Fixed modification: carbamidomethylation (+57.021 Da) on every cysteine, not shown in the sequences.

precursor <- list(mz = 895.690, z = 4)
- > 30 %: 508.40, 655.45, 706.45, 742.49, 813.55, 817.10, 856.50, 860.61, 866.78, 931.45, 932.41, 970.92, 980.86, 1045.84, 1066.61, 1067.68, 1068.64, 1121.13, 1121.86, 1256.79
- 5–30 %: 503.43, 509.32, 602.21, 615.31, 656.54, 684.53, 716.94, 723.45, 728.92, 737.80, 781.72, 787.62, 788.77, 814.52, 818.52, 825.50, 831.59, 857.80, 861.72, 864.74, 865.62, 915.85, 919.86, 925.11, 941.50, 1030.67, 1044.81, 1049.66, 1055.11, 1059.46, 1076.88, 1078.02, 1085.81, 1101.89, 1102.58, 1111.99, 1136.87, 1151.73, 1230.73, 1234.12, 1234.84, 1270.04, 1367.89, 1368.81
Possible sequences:
  GVTFLLRQEGEDQFVEVAEAPEATQASFPVHR and a sodium ion in place of a proton (+21.982 Da), position not fixed by the fragments | 0.90
Source protein: Alpha-1-B glycoprotein (A1BG, A0AC11BCL1)
Neutral mass: 3578.731 Da
Assignments: {"y17 2+": 931.45, "y6": 742.49, "y7": 813.55, "y4": 508.40, "y5": 655.45, "b15 2+": 860.61, "y15 2+": 817.10, "y16 2+": 866.78, "b20 2+": 1121.13, "y18 2+": 980.86, "y8": 941.50, "y7 iso1": 814.52, "b19 2+": 1085.81, "b7": 787.62, "b11": 1230.73, "b23 2+": 1270.04, "y5 iso1": 656.54, "b22 2+": 1234.12, "y4 iso1": 509.32, "b16 2+": 925.11}

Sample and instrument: Organism(s): Ovis aries. Peptides were generated by digestion with trypsin. Which instrument? LTQ Orbitrap Velos. MS2 resolution: low (0.5 m/z tolerance).